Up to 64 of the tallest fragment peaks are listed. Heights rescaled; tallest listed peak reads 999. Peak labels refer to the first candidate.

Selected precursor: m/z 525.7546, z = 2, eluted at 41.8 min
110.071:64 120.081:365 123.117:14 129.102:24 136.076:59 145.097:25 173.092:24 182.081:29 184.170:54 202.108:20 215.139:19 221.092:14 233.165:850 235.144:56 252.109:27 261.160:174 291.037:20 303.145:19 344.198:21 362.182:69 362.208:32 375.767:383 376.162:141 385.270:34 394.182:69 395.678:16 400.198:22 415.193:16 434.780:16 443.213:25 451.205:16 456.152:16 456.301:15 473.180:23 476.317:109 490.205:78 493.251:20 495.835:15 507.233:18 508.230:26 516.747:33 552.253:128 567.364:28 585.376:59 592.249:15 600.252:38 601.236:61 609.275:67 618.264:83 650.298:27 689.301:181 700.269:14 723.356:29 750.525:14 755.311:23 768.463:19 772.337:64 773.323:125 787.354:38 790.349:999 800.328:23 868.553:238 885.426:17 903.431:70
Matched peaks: y1 = 182.08, y3 = 376.16, y4 = 490.21, y5 = 618.26, y6 = 689.30, y7 = 790.35, y7²⁺ = 395.68, y8 = 903.43, b2 = 261.16, b3 = 362.21, y2-H2O = 221.09, y4-NH3 = 473.18, y5-NH3 = 601.24, y7-H2O = 772.34, y7-NH3 = 773.32, y8-H2O = 885.43, y8-H2O²⁺ = 443.21, b3-H2O = 344.20, a2 = 233.17, precursor-H2O²⁺ = 516.75, internal-TA-CO = 145.10, internal-TA = 173.09, internal-IT = 215.14, internal-NH = 252.11, internal-TAQN = 415.19, internal-AQNH = 451.21, imm H = 110.07, imm F = 120.08, imm Y = 136.08
Call: FITAQNHGY
Chance of being right: 99%
Modified residues: none
Chemical formula: C48H67N13O14
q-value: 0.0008
Species: Homo sapiens
Precursor neutral mass: 1049.495 Da

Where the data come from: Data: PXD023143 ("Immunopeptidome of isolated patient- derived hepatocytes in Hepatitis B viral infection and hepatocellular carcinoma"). The sample was obtained from Homo sapiens. Recorded for this sample: extract: HLA-I bound peptides (immunoprecipitation). Peptides analyzed as is, no protease digest. Mass spectrometer: Orbitrap Fusion Lumos. Fragmentation method: HCD.